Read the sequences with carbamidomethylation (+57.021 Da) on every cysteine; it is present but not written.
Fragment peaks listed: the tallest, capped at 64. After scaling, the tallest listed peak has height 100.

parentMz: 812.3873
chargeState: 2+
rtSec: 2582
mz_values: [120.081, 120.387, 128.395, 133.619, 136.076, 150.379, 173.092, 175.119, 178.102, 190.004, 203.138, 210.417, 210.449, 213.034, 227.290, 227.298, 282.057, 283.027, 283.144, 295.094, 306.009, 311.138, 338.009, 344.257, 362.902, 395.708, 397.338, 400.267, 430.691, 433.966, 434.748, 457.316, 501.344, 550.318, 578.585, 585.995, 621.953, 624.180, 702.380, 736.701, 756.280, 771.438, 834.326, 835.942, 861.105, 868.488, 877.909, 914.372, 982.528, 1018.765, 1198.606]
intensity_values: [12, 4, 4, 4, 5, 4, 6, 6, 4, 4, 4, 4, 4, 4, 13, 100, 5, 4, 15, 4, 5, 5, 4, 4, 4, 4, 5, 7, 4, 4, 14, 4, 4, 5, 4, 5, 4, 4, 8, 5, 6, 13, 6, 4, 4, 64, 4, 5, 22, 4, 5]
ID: FYDSENPPASEVLR (very likely, 90%)
Chemical formula: C72H106N18O25; Calculated mass: 1622.7577 Da; Cleavages seen: 6 of 13; Species: Homo sapiens; Precursor neutral mass: 1622.760 Da; Specificity: one end was not made by the enzyme
What each peak is: F immonium = 120.08, Y immonium = 136.08, y1 = 175.12, a2 = 283.14, b2 = 311.14, y8++ = 434.75, b6 = 756.28, y7 = 771.44, y8 = 868.49, y9 = 982.53, y11 = 1198.61

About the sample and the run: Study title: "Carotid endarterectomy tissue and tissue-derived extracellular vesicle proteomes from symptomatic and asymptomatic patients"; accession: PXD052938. Source species: Homo sapiens. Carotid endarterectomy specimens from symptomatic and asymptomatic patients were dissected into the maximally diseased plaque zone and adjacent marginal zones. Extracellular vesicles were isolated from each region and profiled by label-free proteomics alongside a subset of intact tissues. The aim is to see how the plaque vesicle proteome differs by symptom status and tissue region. Protease used: trypsin. Fragmentation was carried out by HCD, with Orbitrap Exploris 480 as the instrument.